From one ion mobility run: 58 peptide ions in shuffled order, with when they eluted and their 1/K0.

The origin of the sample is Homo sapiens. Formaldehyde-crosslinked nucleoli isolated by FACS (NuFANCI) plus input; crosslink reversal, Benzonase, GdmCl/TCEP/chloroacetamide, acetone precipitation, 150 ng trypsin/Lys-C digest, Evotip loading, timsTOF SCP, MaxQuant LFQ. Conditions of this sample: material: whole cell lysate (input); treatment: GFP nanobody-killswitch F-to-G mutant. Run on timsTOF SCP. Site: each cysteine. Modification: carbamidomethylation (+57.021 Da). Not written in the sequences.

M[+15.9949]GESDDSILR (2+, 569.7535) RT 20.4 min; 1/K0 = 0.879
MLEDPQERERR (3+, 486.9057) RT 12.4 min; 1/K0 = 0.774
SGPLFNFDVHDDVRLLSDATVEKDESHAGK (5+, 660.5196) RT 46.8 min; 1/K0 = 0.875
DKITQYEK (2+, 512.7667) RT 12.9 min; 1/K0 = 0.833
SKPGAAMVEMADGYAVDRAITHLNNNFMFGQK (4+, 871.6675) RT 49.1 min; 1/K0 = 1.050
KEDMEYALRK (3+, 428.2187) RT 16.3 min; 1/K0 = 0.736
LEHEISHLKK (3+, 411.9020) RT 11.6 min; 1/K0 = 0.706
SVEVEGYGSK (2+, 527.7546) RT 17.1 min; 1/K0 = 0.849
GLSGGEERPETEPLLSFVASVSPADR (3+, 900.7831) RT 53.2 min; 1/K0 = 1.005
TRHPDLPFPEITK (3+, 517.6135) RT 33.7 min; 1/K0 = 0.819
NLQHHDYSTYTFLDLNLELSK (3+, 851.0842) RT 48.5 min; 1/K0 = 0.989
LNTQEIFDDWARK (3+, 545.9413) RT 42.2 min; 1/K0 = 0.815
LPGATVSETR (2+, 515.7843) RT 17.5 min; 1/K0 = 0.856
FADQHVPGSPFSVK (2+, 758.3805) RT 30.5 min; 1/K0 = 1.035
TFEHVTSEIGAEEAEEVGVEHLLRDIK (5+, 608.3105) RT 48.1 min; 1/K0 = 0.883
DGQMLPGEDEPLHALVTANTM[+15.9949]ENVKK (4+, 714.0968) RT 39.8 min; 1/K0 = 0.967
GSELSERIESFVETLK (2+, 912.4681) RT 53.7 min; 1/K0 = 1.191
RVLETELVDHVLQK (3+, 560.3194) RT 35.4 min; 1/K0 = 0.854
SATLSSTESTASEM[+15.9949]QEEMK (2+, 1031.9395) RT 20.5 min; 1/K0 = 1.158
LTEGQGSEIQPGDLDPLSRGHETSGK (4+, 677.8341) RT 32.3 min; 1/K0 = 0.942
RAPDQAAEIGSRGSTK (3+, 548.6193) RT 12.0 min; 1/K0 = 0.865
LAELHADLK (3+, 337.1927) RT 22.6 min; 1/K0 = 0.717
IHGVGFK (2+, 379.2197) RT 16.3 min; 1/K0 = 0.720
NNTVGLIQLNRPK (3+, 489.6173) RT 29.7 min; 1/K0 = 0.811
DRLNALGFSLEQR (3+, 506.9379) RT 38.8 min; 1/K0 = 0.817
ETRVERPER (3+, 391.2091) RT 10.7 min; 1/K0 = 0.738
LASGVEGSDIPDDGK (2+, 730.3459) RT 21.6 min; 1/K0 = 0.983
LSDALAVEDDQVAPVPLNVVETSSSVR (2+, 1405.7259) RT 50.2 min; 1/K0 = 1.422
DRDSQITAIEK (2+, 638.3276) RT 18.1 min; 1/K0 = 0.935
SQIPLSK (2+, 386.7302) RT 17.8 min; 1/K0 = 0.746
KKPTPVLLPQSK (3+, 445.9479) RT 18.8 min; 1/K0 = 0.721
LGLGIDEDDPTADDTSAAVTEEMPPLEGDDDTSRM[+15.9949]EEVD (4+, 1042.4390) RT 47.4 min; 1/K0 = 1.129
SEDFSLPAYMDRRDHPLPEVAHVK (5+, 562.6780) RT 36.5 min; 1/K0 = 0.840
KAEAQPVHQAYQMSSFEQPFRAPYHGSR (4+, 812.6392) RT 31.0 min; 1/K0 = 1.009
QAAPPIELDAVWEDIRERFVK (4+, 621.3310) RT 60.3 min; 1/K0 = 0.869
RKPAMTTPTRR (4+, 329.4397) RT 10.8 min; 1/K0 = 0.681
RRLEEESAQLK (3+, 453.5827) RT 12.9 min; 1/K0 = 0.774
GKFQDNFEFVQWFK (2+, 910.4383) RT 51.8 min; 1/K0 = 1.131
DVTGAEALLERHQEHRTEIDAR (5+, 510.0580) RT 26.8 min; 1/K0 = 0.830
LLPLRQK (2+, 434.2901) RT 18.3 min; 1/K0 = 0.807
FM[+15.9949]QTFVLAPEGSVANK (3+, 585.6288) RT 38.8 min; 1/K0 = 0.901
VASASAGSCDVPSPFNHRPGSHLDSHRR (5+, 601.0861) RT 20.1 min; 1/K0 = 0.889
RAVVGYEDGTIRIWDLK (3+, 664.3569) RT 40.8 min; 1/K0 = 0.958
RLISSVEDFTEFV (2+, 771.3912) RT 52.1 min; 1/K0 = 1.032
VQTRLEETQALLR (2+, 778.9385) RT 29.7 min; 1/K0 = 1.073
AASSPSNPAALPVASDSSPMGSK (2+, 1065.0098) RT 30.9 min; 1/K0 = 1.185
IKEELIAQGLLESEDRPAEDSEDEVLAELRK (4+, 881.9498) RT 46.8 min; 1/K0 = 1.090
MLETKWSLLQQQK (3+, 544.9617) RT 36.1 min; 1/K0 = 0.818
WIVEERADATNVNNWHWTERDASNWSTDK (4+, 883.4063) RT 39.4 min; 1/K0 = 1.078
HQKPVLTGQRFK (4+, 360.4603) RT 13.1 min; 1/K0 = 0.707
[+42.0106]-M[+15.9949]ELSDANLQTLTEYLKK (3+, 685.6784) RT 53.0 min; 1/K0 = 0.919
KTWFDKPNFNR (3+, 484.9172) RT 27.1 min; 1/K0 = 0.815
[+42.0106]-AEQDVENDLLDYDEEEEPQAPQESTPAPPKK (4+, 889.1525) RT 41.7 min; 1/K0 = 0.985
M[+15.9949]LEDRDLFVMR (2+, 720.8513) RT 35.5 min; 1/K0 = 1.023
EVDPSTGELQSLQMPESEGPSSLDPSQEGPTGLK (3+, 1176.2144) RT 43.8 min; 1/K0 = 1.125
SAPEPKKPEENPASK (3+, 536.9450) RT 11.2 min; 1/K0 = 0.834
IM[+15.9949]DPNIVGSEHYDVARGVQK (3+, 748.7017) RT 27.5 min; 1/K0 = 0.970
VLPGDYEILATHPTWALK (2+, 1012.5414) RT 47.8 min; 1/K0 = 1.277